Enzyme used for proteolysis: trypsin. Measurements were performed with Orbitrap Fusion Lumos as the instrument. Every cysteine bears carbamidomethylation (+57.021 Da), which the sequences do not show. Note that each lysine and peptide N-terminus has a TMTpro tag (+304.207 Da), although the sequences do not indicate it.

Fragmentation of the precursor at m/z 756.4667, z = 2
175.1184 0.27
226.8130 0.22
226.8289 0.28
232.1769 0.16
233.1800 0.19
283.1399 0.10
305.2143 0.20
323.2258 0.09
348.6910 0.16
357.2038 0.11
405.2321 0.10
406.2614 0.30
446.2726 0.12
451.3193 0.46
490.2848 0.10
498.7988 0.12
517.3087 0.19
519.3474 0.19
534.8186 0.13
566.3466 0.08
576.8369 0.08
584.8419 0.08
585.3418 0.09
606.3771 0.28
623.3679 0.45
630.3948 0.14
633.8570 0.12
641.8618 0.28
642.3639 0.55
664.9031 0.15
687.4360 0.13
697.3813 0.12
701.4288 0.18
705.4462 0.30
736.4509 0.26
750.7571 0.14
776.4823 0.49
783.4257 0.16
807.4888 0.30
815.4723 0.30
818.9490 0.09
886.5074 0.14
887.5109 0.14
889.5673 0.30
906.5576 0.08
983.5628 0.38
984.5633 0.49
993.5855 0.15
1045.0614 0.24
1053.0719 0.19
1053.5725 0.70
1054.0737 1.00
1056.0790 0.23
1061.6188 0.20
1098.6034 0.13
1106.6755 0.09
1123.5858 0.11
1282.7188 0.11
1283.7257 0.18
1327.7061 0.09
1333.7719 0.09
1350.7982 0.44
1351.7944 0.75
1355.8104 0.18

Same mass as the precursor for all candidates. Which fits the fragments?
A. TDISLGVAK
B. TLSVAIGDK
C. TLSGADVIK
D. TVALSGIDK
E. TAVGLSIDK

Answer B: TLSVAIGDK. The matched b and y ions number 4 for A, 15 for B, 8 for C, 7 for D and 5 for E.

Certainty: 99%
Fragment assignments:
- 305.2143: whole tag
- 406.2614: b1+
- 451.3193: y1+
- 519.3474: b2+
- 566.3466: y2+
- 606.3771: b3+
- 623.3679: y3+
- 687.4360: b4-H2O+
- 705.4462: b4+
- 736.4509: y4+
- 776.4823: b5+
- 807.4888: y5+
- 889.5673: b6+
- 906.5576: y6+
- 993.5855: y7+
- 1061.6188: b8+
- 1106.6755: y8+
Looks chimeric with: HRDLLGATNPANALAGTLR, charge 3, m/z 755.76; its peaks: y1+ 175.1184, y4+ 446.2726, y5+ 517.3087, y6+ 630.3948, y7+ 701.4288, y8+ 815.4723, y9+ 886.5074, y10+ 983.5628, b9+ 1282.7188